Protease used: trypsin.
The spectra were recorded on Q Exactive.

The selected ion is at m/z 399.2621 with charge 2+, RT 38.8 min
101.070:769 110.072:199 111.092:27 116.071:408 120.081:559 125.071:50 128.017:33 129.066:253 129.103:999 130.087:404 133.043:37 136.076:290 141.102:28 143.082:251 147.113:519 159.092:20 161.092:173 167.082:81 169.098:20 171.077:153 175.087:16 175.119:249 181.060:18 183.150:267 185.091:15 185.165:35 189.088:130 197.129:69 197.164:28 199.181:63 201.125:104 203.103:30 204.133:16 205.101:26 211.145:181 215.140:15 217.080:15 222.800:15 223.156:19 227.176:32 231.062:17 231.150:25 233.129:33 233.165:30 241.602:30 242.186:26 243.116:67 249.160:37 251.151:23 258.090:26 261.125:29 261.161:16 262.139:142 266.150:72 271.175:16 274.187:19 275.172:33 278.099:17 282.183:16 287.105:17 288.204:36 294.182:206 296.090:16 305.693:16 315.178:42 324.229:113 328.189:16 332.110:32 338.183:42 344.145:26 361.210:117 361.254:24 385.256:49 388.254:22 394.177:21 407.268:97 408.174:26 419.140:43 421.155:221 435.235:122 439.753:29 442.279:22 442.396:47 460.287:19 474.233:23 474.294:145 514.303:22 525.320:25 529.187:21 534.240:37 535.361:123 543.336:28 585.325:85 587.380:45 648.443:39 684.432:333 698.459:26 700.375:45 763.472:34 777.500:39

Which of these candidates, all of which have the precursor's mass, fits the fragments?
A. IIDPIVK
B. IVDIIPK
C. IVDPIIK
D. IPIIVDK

Option D: IPIIVDK. A count of matched b and y ions gives 3 for A, 3 for B, 3 for C and 8 for D.

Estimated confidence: 99%
Annotated peaks:
129.10: y1-H2O+
147.11: y1+
130.09: y1-NH3+
684.43: y6+
183.15: a2+
211.15: b2+
474.29: y4+
262.14: y2+
361.21: y3+
324.23: b3+
587.38: y5+
328.19: int IVD
Probable second peptide in the scan: GASTDDIKLFK (3+), giving b2+ 129.07, y2+ 294.18, y3+ 407.27, y4+ 535.36, y5+ 648.44, y6+ 763.47